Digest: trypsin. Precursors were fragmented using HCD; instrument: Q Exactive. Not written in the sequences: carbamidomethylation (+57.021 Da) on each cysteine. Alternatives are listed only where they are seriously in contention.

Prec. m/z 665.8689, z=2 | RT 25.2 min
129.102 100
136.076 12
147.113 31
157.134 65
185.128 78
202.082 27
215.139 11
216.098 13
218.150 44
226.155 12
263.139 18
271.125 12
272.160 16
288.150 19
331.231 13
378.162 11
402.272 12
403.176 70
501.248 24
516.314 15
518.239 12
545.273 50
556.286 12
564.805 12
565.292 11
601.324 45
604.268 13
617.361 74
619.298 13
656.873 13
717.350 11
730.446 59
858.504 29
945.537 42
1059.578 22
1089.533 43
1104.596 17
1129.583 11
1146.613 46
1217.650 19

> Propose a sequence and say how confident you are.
{"IASNSQITNAIAK": 0.99}

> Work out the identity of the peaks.
- 129.102: y1-H2O
- 147.113: y1
- 157.134: a2
- 185.128: b2
- 202.082: SN internal
- 215.139: IT internal
- 216.098: SQ internal
- 218.150: y2
- 272.160: b3
- 331.231: y3
- 402.272: y4
- 516.314: y5
- 564.805: y11-H2O++
- 565.292: y11-NH3++
- 617.361: y6
- 730.446: y7
- 858.504: y8
- 945.537: y9
- 1059.578: y10
- 1129.583: y11-NH3
- 1146.613: y11
- 1217.650: y12

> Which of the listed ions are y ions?
y1, y2, y3, y4, y5, y6, y7, y8, y9, y10, y11 and y12.

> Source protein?
Probable enoyl-CoA hydratase, mitochondrial (PSYICH_LOCUS2354, A0A9P0G7N4), residues 236 to 248.

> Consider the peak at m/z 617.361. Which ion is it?
The peak at m/z 617.361 is y6: the last 6 residues (TNAIAK), charge 1+.

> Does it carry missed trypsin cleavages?
There are none.